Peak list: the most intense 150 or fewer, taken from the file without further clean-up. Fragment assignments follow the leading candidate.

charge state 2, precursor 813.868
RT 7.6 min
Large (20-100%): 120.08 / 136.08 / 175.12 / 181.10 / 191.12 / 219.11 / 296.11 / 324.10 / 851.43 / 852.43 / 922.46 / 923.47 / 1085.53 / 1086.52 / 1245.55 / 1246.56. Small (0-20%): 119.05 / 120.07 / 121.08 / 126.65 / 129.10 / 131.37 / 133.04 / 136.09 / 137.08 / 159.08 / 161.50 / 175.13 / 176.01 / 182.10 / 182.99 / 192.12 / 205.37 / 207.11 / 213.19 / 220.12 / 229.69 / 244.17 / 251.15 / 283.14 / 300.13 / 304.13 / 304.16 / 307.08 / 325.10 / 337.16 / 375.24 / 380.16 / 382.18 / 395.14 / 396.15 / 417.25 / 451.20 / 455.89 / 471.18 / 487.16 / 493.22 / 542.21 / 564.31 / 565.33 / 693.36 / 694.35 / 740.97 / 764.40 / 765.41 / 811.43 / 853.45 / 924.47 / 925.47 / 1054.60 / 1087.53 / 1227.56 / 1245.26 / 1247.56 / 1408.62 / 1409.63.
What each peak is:
175.12	y1 +R
304.16	y2 +E
417.25	y3 +L
564.31	y4 +F
693.36	y5 +E
764.40	y6 +A
851.43	y7 +S
922.46	y8 +A
1085.53	y9 +Y
1245.55	y10 +C[Carbamidomethyl]
1408.62	y11 +Y
219.11	b2 +AF
382.18	b3 +Y
542.21	b4 +C[Carbamidomethyl]
191.12	a2
159.08	internal-AS
296.11	internal-YC[Carbamidomethyl]-CO
324.10	internal-YC[Carbamidomethyl]
395.14	internal-C[Carbamidomethyl]YA
487.16	internal-YC[Carbamidomethyl]Y
120.08	F immonium
133.04	C(cam) immonium
136.08	Y immonium
121.08	F immonium isotope
137.08	Y immonium isotope
192.12	a2 isotope
220.12	b2 isotope
325.10	internal-YC[Carbamidomethyl] isotope
694.35	y5 isotope
852.43	y7 isotope
923.47	y8 isotope
924.47	y8 2nd isotope
925.47	y8 3rd isotope
1086.52	y9 isotope
1087.53	y9 2nd isotope
1246.56	y10 isotope
1247.56	y10 2nd isotope
1409.63	y11 isotope
Call: AFYC[Carbamidomethyl]YASAEFLER, probability 99%
PTMs: carbamidomethylation on C4 | Theoretical neutral mass: 1625.7184 Da | Intensity explained: 83% | Protein match: GlutamylGlutaminyl-tRNA synthetase (gltX2, O25360) | Position in protein: 91-103 | Organism: Helicobacter pylori | Measured neutral mass: 1625.721 Da | Residues the ladder does not order: A1-F2

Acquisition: Experimental condition: organism: Helicobacter pylori. Proteolysis was carried out with trypsin.